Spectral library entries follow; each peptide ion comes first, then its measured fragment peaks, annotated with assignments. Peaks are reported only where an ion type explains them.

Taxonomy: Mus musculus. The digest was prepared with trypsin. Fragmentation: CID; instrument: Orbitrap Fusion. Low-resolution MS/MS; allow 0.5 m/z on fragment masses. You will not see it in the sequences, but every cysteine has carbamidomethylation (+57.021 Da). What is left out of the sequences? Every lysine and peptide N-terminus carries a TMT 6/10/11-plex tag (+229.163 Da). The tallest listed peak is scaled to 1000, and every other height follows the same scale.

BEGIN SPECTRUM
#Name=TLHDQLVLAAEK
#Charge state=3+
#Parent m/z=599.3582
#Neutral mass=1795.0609
Ion m/z;height;Annotation
1036.79;22;b7
937.73;27;b6
859.54;61;y6
761.41;15;y5 13C
760.54;321;y5
710.95;454;b11++
647.47;447;y4
646.47;713;b10++
610.88;600;b9++
593.28;117;precursor-H2O+++
582.20;21;b3 13C
581.32;62;b3
577.53;37;y3 13C
576.44;546;y3
575.42;1000;b8++
558.50;31;y3-H2O
518.94;889;b7++
506.38;34;y2 13C
505.41;363;y2
469.28;301;b6++
412.83;78;b5++
376.34;314;y1
END SPECTRUM
Estimated confidence: secure

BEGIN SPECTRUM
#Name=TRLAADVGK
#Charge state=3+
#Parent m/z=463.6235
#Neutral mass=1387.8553
Ion m/z;height;Annotation
857.60;21;b6
840.50;49;b6-NH3
654.49;39;b4-NH3
647.48;37;y4
629.54;24;y4-H2O
583.45;36;b3-NH3
533.50;24;y3 13C
532.47;463;y3
478.93;42;b7++
457.83;47;precursor-H2O+++
433.36;220;y2
429.32;1000;b6++
377.40;12;y1 13C
376.36;36;y1
END SPECTRUM
Estimated confidence: secure

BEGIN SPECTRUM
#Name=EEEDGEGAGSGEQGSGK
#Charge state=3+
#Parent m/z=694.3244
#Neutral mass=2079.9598
Ion m/z;height;Annotation
1376.79;144;b12
1247.68;136;b11
1190.63;138;b10
1103.72;375;b9
1047.61;255;b8 13C
1046.64;590;b8
1028.57;163;b8-H2O
919.62;237;b6 13C
918.57;332;b6
853.82;147;b16++ or y16-NH3++
825.15;867;b15++
815.98;494;b15-H2O++
781.65;711;b14++
761.47;133;a5
753.05;793;b13++
743.98;683;b13-H2O++
687.59;316;y5-H2O
615.53;370;b11-H2O++
577.54;1000;y4
523.87;313;b8++
520.39;674;y3
518.40;395;y9++
489.99;195;y8++
434.46;158;y2 13C
433.47;819;y2
376.42;350;y1
END SPECTRUM
Estimated confidence: secure

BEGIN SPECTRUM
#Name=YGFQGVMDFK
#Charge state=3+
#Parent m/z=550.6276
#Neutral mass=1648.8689
Ion m/z;height;Annotation
1127.58;103;b8
881.55;441;b6
783.47;67;b5 13C
782.37;257;b5
769.42;516;y4
725.44;92;b4
638.47;812;y3
637.75;827;b9++
597.31;49;b3
564.07;333;b8++
544.64;355;precursor-H2O+++
523.36;360;y2
506.81;558;b7++
497.81;66;b7-H2O++
463.31;51;y6++
441.22;1000;b6++
391.82;68;b5++
385.23;306;y4++
377.25;64;y1 13C
376.35;587;y1
END SPECTRUM
Estimated confidence: secure

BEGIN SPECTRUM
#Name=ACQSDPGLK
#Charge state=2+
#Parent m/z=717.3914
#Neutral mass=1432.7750
Ion m/z;height;Annotation
1058.58;33;b8
792.46;33;b5 13C
791.47;1000;b5
644.52;42;y4 13C
643.53;974;y4
589.38;23;b3
461.26;25;b2
433.50;29;a2
376.50;70;y1
END SPECTRUM
Estimated confidence: secure

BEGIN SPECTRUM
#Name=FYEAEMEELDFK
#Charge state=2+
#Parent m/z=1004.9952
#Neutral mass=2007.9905
Ion m/z;height;Annotation
1633.95;198;b11
1632.91;59;y11
1486.83;555;b10
1469.81;91;y10
1371.86;81;b9
1340.84;180;y9
1269.71;125;y8
1258.79;218;b8
1140.78;192;y7
1129.64;245;b7
992.69;54;y6-NH3
991.42;72;y6-H2O
880.51;135;y5
870.43;319;b5 13C
869.47;498;b5
751.53;140;y4
741.39;105;b4 13C
740.37;180;b4
670.36;132;b3 13C
669.42;367;b3
639.35;119;y3 13C
638.36;216;y3
541.48;76;b2 13C
540.37;185;b2
524.53;433;y2 13C
523.42;1000;y2
377.29;244;b1
376.48;141;y1
349.39;53;a1
END SPECTRUM
Estimated confidence: secure